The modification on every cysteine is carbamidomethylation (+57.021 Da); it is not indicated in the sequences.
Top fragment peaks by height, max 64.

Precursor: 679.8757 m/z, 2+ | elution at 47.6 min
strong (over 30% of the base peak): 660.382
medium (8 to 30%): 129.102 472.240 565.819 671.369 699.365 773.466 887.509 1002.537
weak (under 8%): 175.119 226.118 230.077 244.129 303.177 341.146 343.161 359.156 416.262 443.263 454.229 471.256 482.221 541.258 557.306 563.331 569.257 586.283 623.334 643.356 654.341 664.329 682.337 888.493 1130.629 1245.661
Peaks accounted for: 175.119 -> y(1)+ | 303.177 -> y(2)+ | 416.262 -> y(3)+ | 563.331 -> y(4)+ | 660.382 -> y(5)+ | 773.466 -> y(6)+ | 887.509 -> y(7)+ | 1002.537 -> y(8)+ | 1130.629 -> y(9)+ | 565.819 -> y(9)++ | 1245.661 -> y(10)+ | 623.334 -> y(10)++ | 472.240 -> b(4)+ | 586.283 -> b(5)+ | 699.365 -> b(6)+ | 643.356 -> y(5)-NH3+ | 557.306 -> y(9)-NH3++ | 454.229 -> b(4)-H2O+ | 569.257 -> b(5)-NH3+ | 682.337 -> b(6)-NH3+ | 671.369 -> a(6)+ | 230.077 -> int(DN) | 244.129 -> int(DK) | 343.161 -> int(DNI) | 359.156 -> int(DKD) | 471.256 -> int(KDNI)
Possible identities:
1) LDKDNIPFLQR (99%)
Theoretical neutral mass: 1357.7354 Da
Precursor error: +1.1 ppm
Matched intensity: 88%
Cleavages seen: 10 of 10
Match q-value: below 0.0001
From protein: Sorting nexin MVP1 (SMACR_02076, A0A8S8ZVA5)
Protein positions: 671-681
Taxon: Sordaria macrospora
Stretches of unproven order: none

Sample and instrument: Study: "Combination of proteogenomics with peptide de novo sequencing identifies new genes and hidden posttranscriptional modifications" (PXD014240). Sample from Sordaria macrospora. Sample conditions: strain: R19027 (wild type); genotype: wild type; genome: PRJNA391581; material: mycelium; time: 7 days; medium: BMM liquid medium; method: trypsin digestion, pH 8. Digestion: trypsin.